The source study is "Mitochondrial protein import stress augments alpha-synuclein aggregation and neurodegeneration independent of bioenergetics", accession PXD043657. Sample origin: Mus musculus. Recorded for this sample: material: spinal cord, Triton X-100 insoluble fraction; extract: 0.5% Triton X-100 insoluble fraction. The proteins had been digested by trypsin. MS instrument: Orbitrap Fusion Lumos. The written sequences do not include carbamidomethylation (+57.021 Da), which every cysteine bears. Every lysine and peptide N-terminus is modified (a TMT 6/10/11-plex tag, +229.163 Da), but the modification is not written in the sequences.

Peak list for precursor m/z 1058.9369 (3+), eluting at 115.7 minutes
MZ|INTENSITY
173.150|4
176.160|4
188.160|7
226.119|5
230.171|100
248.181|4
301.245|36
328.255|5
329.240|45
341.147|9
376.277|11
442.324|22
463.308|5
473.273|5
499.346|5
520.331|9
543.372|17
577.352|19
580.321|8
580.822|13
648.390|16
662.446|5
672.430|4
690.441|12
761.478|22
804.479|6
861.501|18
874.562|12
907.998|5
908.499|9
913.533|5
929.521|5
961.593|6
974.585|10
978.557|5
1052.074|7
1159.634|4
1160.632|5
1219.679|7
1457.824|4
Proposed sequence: VLTFALSEEVRPQDTVSVIGGVAGGSK
Chance of being right: 0.99
Formula: C135[13C]8H238N34[15N]2O44 | Calculated mass: 3173.7702 Da | Intensity explained: 84% | Bonds covered: 17 of 26 | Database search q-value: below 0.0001 | Protein: Puromycin-sensitive aminopeptidase (Npepps, Q11011) | Species: Mus musculus | Residues whose order the peaks leave open: V10-D14, T15-V18, G21-V22
Assigned peaks: {"whole tag": 230.171, "b1": 329.240, "a1": 301.245, "b5": 761.478, "b2": 442.324, "y4": 577.352, "y8": 861.501, "b3": 543.372, "y5": 648.390, "b6": 874.562, "b4": 690.441, "y1": 376.277, "y9": 974.585, "y3": 520.331, "b14^2+ M+1": 908.499, "PQD internal": 341.147, "b9": 1219.679, "y7": 804.479, "b7": 961.593, "b14^2+": 907.998, "y18^2+": 978.557, "y2": 463.308, "PQ internal": 226.119, "a4": 662.446, "b4-18": 672.430, "b11-17": 1457.824}